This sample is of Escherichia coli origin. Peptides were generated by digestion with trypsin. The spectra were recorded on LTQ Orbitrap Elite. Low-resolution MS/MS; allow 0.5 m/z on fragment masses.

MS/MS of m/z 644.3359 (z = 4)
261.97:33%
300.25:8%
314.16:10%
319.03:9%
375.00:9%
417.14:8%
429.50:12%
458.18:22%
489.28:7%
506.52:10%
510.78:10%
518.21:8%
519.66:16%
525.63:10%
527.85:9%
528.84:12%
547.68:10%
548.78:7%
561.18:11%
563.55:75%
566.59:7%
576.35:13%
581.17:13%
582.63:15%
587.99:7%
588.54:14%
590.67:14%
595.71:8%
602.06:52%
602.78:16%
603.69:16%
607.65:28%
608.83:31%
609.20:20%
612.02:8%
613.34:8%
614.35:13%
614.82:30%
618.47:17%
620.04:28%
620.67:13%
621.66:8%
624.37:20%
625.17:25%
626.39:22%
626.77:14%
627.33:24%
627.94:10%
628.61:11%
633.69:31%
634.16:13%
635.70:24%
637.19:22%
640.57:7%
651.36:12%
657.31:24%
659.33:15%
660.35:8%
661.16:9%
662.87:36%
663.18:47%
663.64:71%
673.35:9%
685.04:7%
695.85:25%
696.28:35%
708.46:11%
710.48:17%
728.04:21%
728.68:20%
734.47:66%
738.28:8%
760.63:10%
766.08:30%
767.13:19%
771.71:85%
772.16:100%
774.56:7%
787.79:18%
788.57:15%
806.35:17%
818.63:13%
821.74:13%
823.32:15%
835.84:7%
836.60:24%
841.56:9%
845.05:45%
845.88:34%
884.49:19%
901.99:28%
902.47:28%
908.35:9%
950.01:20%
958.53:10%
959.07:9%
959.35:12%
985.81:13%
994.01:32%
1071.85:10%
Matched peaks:
y2 or b2: 261.97
y3: 319.03
b3: 375.00
b4: 489.28
y16 3+: 563.55
y19 3+: 663.18
y20 3+ or y7-NH3: 696.28
y13 2+: 708.46
b22 3+ or y22 3+: 771.71
b7: 772.16
y16-H2O 2+: 835.84
y16 2+: 845.05
y17 2+: 901.99
y18 2+: 958.53
y19 2+: 994.01
Best hit: NM[Oxidation]INVALNN[Deamidated]GTLQHPVKGVHTGSR - 0.90
Modifications: oxidation on M2 and deamidation on N9
Chemical formula: C108H180N36O35S
Share of listed intensity explained: 27%
Bond coverage: 8 of 23
Source protein: Small ribosomal subunit protein uS5 (rpsE, P0A7W3)
Measured neutral mass: 2573.314 Da
Order not shown by the fragments: N1-I3, N9-T11, L12-T21, G22-R24